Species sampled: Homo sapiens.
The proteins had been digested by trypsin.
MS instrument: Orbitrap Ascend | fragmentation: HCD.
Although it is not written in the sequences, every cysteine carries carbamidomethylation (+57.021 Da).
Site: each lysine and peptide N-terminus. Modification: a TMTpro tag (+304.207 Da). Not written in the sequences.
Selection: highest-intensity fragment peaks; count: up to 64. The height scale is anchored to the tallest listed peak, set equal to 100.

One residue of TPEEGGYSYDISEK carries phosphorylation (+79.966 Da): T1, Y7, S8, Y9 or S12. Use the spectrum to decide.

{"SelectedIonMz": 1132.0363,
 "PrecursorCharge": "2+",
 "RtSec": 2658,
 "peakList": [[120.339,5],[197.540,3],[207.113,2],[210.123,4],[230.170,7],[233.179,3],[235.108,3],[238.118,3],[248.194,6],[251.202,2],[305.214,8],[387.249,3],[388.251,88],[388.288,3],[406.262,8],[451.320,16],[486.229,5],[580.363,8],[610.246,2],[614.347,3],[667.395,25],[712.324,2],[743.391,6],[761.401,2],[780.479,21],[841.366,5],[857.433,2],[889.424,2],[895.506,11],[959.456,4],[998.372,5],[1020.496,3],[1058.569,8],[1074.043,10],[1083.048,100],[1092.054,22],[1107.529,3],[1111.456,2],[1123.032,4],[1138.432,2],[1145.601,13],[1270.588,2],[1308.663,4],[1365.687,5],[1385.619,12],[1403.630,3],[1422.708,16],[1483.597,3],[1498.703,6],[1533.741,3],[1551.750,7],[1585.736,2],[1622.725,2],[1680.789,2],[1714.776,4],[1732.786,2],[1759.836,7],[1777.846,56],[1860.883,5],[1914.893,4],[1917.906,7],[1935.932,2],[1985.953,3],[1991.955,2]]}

T1 is the site: T(+79.97)PEEGGYSYDISEK. A modification at T1 accounts for y10+ at 1422.708, y11+ at 1551.750 and y13+ at 1777.846, whereas one at Y7 does not. The signal assigned to y7+ at 1145.601, y10+ at 1422.708 and y13+ at 1777.846 is compatible with T1 and not with S8. Checked against y7+ at 1145.601, y10+ at 1422.708 and y13+ at 1777.846: T1 fits, no fit for Y9.

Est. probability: 99%
Explained peaks: 451.320 [y1+ +K], 580.363 [y2+ +E], 667.395 [y3+ +S], 780.479 [y4+ +I], 895.506 [y5+ +D], 1058.569 [y6+ +Y], 1145.601 [y7+ +S], 1308.663 [y8+ +Y], 1365.687 [y9+ +G], 1422.708 [y10+ +G], 1551.750 [y11+ +E], 1680.789 [y12+ +E], 1777.846 [y13+ +P], 889.424 [y13++], 486.229 [b1+ +T(+79.97)], 712.324 [b3+ +PE], 841.366 [b4+ +E], 1483.597 [b10+], 1533.741 [y11-H2O+], 1759.836 [y13-H2O+], 614.347 [b3-H3PO4+], 743.391 [b4-H3PO4+], 857.433 [b6-H3PO4+], 1020.496 [b7-H3PO4+], 1107.529 [b8-H3PO4+], 1270.588 [b9-H3PO4+], 1385.619 [b10-H3PO4+], 1498.703 [b11-H3PO4+], 1585.736 [b12-H3PO4+], 1714.776 [b13-H3PO4+], 1083.048 [p-H3PO4++], 1123.032 [p-H2O++], 305.214 [whole tag]